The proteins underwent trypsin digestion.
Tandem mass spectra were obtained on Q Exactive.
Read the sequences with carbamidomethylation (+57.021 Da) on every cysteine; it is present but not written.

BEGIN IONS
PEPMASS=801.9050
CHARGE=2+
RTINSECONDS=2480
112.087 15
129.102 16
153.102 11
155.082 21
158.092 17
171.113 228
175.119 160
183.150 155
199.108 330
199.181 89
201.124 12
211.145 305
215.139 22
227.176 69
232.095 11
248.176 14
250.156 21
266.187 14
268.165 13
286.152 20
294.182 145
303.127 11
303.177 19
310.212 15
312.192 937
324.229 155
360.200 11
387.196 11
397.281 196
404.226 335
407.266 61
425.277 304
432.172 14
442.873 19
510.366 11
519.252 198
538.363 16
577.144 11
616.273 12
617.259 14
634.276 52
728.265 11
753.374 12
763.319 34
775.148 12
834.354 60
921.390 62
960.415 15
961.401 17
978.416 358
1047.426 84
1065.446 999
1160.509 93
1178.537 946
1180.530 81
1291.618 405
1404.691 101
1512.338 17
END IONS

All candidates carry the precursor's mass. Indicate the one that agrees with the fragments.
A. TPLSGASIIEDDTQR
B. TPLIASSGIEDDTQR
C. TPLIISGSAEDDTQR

The peptide is TPLIISGSAEDDTQR (C).

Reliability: confident
Ions assigned: y10+ at 1065.45, y11+ at 1178.54, b3+ at 312.19, y12+ at 1291.62, y9+ at 978.42, y3+ at 404.23, b2+ at 199.11, internal PL at 211.15, b4+ at 425.28, a2+ at 171.11, y4+ at 519.25, a4+ at 397.28, y1+ at 175.12, internal PL-CO at 183.15, internal PLI at 324.23, b3-H2O+ at 294.18, y13+ at 1404.69, y11-H2O+ at 1160.51, internal LI-CO at 199.18, y10-H2O+ at 1047.43, internal LI at 227.18, y8+ at 921.39, b4-H2O+ at 407.27, y7+ at 834.35, y5+ at 634.28, y6+ at 763.32, y2-NH3+ at 286.15, y2+ at 303.18, y9-NH3+ at 961.40, y1-NH3+ at 158.09, b5+ at 538.36, imm R-NH3 at 112.09, y9-H2O+ at 960.42, y5-NH3+ at 617.26, internal IS at 201.12, y5-H2O+ at 616.27, internal SGS at 232.10, y3-NH3+ at 387.20, a5+ at 510.37